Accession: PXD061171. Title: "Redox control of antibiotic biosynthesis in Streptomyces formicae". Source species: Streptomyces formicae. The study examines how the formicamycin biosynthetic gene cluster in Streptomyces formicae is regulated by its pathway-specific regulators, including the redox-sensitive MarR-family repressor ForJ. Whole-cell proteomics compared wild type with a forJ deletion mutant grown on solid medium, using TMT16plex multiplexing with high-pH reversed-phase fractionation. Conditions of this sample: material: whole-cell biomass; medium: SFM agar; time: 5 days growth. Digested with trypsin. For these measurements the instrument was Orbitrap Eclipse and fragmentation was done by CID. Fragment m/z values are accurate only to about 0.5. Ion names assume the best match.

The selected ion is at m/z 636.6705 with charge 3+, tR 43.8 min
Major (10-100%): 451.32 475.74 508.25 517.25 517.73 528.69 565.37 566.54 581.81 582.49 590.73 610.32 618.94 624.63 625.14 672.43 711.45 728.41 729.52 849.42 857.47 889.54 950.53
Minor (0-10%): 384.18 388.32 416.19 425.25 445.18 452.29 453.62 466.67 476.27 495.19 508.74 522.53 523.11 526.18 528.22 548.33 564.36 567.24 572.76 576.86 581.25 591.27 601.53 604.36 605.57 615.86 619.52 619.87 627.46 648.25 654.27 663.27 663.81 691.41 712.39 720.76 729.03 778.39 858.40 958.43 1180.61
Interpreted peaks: 416.19 [b7-H2O++]; 425.25 [b7++]; 451.32 [y1]; 452.29 [y1 isotope]; 475.74 [b8++]; 517.25 [b9-H2O++]; 548.33 [y2-NH3]; 565.37 [y2]; 566.54 [y2 isotope]; 581.81 [b10-H2O++]; 590.73 [b10++]; 604.36 [b4]; 663.27 [b11-H2O++]; 672.43 [b11++]; 691.41 [b5]; 711.45 [y3-NH3]; 712.39 [y3-NH3 isotope]; 728.41 [y3]; 778.39 [b6]; 849.42 [b7]; 857.47 [y4]; 858.40 [y4 isotope]; 950.53 [b8]; 958.43 [y5]; 1180.61 [b10]
Candidates:
#1 (+304.21)-GGNASSATTEYNK(+304.21) (0.99)
PTMs: a TMTpro tag on the N-terminus and a TMTpro tag on K13 | Elemental formula: C68[13C]14H132N18[15N]4O29 | Monoisotopic mass: 1906.9882 Da | Share of listed intensity explained: 55% | Backbone bonds with an ion: 9 of 12